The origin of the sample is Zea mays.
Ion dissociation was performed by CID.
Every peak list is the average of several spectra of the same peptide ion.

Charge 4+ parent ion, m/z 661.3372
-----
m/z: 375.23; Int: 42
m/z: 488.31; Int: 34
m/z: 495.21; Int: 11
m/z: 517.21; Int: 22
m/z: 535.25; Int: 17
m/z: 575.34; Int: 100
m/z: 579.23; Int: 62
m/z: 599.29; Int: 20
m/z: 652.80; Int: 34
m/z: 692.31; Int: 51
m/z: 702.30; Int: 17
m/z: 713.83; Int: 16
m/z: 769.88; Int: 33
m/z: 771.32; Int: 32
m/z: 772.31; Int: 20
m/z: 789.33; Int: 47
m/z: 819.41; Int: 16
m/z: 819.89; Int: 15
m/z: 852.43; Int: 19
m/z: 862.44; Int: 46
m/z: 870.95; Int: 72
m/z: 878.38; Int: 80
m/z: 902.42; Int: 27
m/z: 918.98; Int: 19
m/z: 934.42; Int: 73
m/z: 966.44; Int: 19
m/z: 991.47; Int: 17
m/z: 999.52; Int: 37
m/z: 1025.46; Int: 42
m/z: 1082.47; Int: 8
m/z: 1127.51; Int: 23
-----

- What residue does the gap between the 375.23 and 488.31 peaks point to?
  The interval measures 113.08 and matches leucine or isoleucine (L/I), residue mass 113.08.

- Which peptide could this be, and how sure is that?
  SKDGEQGSLN[+0.9840]GTLHIVDDLSSLSIR - 99%

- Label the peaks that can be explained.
  375.23 (y3), 488.31 (y4), 517.21 (b5), 575.34 (y5), 702.30 (b7), 769.88 (b15^2), 771.32 (b8-H2O), 772.31 (b8-NH3), 789.33 (b8), 819.41 (b16^2), 852.43 (y24^3), 862.44 (y16-NH3^2), 870.95 (y16^2), 902.42 (b9), 918.98 (y17-NH3^2), 934.42 (b18^2), 999.52 (y19^2), 1025.46 (b20-H2O^2)

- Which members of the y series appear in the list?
  y3, y4, y5, y16, y19 and y24.

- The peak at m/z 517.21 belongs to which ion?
  m/z 517.21 is assigned as b5, that is, the first 5 residues (SKDGE), charge 1+.